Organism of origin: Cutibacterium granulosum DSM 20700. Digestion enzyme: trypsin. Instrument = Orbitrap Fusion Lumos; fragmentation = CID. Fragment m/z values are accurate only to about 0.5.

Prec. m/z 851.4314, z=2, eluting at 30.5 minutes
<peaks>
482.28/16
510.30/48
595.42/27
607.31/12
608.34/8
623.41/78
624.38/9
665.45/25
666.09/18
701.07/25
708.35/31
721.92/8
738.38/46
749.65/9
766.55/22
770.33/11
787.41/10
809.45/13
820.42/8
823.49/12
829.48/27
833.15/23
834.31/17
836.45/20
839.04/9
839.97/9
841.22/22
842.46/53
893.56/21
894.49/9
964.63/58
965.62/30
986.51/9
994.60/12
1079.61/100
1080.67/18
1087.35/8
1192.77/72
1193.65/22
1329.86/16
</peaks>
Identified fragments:
  607.31 y5
  708.35 y6
  836.45 y7
  893.56 y8
  964.63 y9
  1079.61 y10
  1192.77 y11
  1329.86 y12
  665.45 y12 2+
  701.07 y13 2+
  766.55 y14 2+
  510.30 b5
  623.41 b6
  738.38 b7
  809.45 b8
  994.60 b10
  482.28 a5
  595.42 a6
  842.46 precursor-H2O 2+
  624.38 b6 isotope
  894.49 y8 isotope
  965.62 y9 isotope
  1080.67 y10 isotope
  1193.65 y11 isotope
Proposed sequence: GIMAHIDAGKTTTTER
Probability correct: 99%
Chemical formula: C70H120N22O25S; Calculated monoisotopic mass: 1700.8516 Da; Matched intensity: 79%; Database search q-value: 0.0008; Observed mass: 1700.848 Da; Stretches of unproven order: G1-I2, T12-R16